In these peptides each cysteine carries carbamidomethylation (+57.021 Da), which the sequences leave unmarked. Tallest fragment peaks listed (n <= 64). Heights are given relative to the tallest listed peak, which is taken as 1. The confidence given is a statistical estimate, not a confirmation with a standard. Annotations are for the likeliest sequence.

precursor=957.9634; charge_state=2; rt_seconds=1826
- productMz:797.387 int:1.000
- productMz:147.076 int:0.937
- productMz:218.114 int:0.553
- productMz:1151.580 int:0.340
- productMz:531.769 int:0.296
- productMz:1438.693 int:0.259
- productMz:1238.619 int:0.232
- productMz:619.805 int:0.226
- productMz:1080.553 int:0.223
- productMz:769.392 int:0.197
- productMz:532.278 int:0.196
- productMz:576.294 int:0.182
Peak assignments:
* 147.076 = y(1)+
* 218.114 = y(2)+
* 797.387 = b(7)+
* 1080.553 = b(10)+
* 1151.580 = b(11)+
* 576.294 = b(11)++
* 1238.619 = b(12)+
* 619.805 = b(12)++
* 1438.693 = b(14)+
* 531.769 = b(10)-H2O++
Interpretation: RGGYVYTPSVASAETASAQ (0.90)
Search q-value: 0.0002
Taxon: Caulobacter vibrioides
Measured neutral mass: 1913.912 Da
Stretches of unproven order: R1-T7, P8-V10, A13-E14, T15-S17

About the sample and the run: organism=Caulobacter vibrioides. Experimental condition: strain: NA1000 derivative; material: cells; extract: anti-FLAG co-immunoprecipitation after formaldehyde crosslinking. Enzyme used for proteolysis: trypsin. The measurements used Q Exactive Plus as the mass spectrometer and HCD for fragmentation.